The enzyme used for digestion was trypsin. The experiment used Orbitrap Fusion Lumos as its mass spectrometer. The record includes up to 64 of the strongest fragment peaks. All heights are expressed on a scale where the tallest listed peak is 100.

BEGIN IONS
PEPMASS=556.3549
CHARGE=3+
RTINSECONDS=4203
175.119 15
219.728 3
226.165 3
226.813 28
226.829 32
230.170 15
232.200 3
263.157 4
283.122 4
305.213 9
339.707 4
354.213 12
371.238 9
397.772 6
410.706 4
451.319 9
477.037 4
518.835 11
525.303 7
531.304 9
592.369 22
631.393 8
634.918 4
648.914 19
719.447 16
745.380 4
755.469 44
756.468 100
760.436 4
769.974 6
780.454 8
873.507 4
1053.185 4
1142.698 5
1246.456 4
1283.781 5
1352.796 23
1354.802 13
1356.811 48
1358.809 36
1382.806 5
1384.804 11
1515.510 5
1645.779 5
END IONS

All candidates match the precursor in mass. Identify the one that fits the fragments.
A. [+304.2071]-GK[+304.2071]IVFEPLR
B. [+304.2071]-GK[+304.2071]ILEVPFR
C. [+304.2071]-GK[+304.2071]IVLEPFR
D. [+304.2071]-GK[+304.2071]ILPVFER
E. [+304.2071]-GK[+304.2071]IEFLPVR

E. b and y ions matched in the spectrum: 4 for A, 4 for B, 4 for C, 4 for D and 9 for E.

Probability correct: 99%
Marked peaks:
- y1 +R, 175.119
- y3 +PV, 371.238
- y5 +FL, 631.393
- y6 +E, 760.436
- y7 +I, 873.507
- b2(2+) +[+304.2071]-GK[+304.2071], 397.772
- b4(2+) +IE, 518.835
- b5(2+) +F, 592.369
- b6(2+) +L, 648.914
- y3-NH3, 354.213
- tag ion, 305.213